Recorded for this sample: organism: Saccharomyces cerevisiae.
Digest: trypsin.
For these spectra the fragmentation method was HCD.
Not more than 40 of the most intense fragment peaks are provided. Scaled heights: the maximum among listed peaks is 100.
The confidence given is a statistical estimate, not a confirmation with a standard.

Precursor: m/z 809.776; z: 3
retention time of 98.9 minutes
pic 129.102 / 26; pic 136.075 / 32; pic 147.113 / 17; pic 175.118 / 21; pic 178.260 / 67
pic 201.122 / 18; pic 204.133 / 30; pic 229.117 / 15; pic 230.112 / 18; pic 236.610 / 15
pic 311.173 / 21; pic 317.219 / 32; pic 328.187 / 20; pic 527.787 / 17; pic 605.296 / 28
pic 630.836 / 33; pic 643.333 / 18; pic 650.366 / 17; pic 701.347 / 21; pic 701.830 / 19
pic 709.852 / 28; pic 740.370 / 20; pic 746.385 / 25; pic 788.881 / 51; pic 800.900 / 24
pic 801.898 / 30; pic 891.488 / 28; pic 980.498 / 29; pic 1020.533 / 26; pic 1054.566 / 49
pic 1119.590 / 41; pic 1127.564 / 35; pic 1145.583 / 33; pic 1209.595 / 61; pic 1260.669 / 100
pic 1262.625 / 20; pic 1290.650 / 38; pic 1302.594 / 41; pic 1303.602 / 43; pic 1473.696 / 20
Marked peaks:
y1: 147.113
y12: 1260.669
y12 2+: 630.836
b2: 201.122
b6: 650.366
b9: 1054.566
b9 2+: 527.787
y1-H2O: 129.102
Y immonium: 136.075
Possible sequences:
- LSHQAILQYIPESGLSTLEISK (90%)
Modified residues: none
Backbone bonds with an ion: 5 of 21
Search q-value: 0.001
Residues whose order the peaks leave open: L1-S2, H3-I6, L7-Y9, P11-S21